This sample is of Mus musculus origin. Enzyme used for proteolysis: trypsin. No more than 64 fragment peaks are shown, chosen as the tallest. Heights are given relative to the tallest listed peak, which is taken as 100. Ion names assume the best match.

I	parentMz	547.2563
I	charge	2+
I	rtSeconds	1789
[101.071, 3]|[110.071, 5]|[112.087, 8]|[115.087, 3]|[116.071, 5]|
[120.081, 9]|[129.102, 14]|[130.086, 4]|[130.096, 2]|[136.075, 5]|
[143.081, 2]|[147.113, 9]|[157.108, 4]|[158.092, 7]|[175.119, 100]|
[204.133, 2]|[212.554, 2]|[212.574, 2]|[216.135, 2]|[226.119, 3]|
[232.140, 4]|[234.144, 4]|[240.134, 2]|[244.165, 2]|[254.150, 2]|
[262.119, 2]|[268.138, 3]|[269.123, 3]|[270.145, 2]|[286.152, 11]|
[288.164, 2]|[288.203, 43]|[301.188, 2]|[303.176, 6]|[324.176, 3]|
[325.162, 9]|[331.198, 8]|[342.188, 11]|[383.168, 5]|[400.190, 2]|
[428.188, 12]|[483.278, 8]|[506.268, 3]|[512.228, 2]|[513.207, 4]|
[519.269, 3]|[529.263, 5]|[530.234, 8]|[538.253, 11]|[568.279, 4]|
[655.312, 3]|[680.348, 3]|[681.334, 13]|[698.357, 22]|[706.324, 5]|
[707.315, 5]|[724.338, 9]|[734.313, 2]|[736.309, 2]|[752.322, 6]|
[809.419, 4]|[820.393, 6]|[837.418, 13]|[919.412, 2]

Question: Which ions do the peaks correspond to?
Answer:
175.119 → y1
288.203 → y2
752.322 → y6
342.188 → b3
568.279 → b5
655.312 → b6
157.108 → y1-H2O
734.313 → y6-H2O
324.176 → b3-H2O
325.162 → b3-NH3
101.071 → a1
158.092 → a2
538.253 → parent-H2O²⁺
112.087 → R-NH3 immonium

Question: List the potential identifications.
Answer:
  QGRPESC(triox)LR (prob. 0.90)

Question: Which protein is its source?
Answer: Solute carrier family 22 member 6 (Slc22a6, Q8VC69), residues 72 to 80.

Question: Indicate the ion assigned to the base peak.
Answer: Ion y1 is the peak at m/z 175.119: the last residue (R), charge 1+.

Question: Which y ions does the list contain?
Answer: y1, y2 and y6.

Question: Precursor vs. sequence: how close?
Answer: Calc. m/z 547.2564, error -0.1 ppm.